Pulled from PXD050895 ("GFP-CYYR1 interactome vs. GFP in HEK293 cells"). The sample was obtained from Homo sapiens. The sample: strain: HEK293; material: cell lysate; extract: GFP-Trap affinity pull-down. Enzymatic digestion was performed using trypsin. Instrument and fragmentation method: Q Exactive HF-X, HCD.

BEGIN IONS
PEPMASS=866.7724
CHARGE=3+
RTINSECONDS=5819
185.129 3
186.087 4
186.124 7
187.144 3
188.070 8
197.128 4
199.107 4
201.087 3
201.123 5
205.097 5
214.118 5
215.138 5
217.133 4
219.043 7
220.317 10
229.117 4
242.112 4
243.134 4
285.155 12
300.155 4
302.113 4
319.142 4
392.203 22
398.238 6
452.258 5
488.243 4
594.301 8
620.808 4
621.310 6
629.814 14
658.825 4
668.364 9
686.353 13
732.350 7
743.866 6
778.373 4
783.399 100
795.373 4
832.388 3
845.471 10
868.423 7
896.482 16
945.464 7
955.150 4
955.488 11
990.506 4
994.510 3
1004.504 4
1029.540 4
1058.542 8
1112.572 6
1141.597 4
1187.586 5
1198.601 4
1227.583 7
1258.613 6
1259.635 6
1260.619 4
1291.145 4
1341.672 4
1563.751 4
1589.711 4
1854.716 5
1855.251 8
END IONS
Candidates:
1. KDGNASGTTLLEALDCILPPTRPTD: 99%
Modified residues: none
Molecular formula: C110H184N30O40S
Calculated mass: 2597.3007 Da
Intensity explained: 62%
Cleavages seen: 12 of 24
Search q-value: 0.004
Cleavage: one end was not made by the enzyme
Order not fixed by the main ion series: K1-T9, P20-T21, R22-D25
Peaks accounted for:
185.129 int AL
186.087 int NA
187.144 int TL-CO
197.128 int TL-H2O
199.107 int PT
201.087 int EA
201.123 int LD-CO
215.138 int TL
219.043 int DC
229.117 int LD
243.134 int LE
300.155 int ALD
392.203 y7++
452.258 int PPTR
488.243 y4
594.301 b12++
620.808 b13-H2O++
621.310 b13-NH3++
629.814 b13++
686.353 y6
743.866 b15++
783.399 y7
795.373 b16++
832.388 b9
896.482 y8
945.464 b10
1058.542 b11
1112.572 y10
1187.586 b12
1227.583 y11
1258.613 b13